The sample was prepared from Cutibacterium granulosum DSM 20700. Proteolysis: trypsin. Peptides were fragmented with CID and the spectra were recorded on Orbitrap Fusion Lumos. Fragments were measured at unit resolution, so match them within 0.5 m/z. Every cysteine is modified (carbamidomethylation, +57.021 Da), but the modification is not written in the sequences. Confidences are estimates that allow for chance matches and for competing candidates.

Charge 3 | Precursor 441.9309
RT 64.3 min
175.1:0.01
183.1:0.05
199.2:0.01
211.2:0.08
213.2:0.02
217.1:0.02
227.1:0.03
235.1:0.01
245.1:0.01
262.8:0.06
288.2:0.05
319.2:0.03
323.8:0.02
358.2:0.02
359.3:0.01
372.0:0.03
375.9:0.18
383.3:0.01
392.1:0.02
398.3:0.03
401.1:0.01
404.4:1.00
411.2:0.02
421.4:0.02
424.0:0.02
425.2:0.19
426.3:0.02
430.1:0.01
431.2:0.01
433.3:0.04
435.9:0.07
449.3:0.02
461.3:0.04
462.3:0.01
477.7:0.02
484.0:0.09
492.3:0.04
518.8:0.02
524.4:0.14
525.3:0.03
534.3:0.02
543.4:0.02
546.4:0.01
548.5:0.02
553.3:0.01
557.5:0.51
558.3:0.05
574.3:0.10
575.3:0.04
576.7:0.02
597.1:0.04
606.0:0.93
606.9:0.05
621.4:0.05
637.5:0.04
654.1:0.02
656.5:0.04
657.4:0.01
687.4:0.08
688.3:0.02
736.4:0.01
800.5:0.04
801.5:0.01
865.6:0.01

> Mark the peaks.
404.4 y10+++
606.0 y10++
557.5 y9++
425.2 y3
375.9 y6++
524.4 y4
574.3 b5
484.0 y8++
687.4 b6
211.2 b2
262.8 y4++
183.1 a2
288.2 y2
433.3 y7++
800.5 b7
637.5 y5
319.2 y5++
525.3 y4 13C
426.3 y3 13C
688.3 b6 13C
518.8 b9++
801.5 b7 13C

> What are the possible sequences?
IPFTDILVHLR
Confidence: 99%

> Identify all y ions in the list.
y2, y3, y4, y5, y6, y7, y8, y9 and y10.

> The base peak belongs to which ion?
The ion y10+++ accounts for m/z 404.4: the last 10 residues (PFTDILVHLR), charge 3+.

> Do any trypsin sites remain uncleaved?
Missed cleavages: none.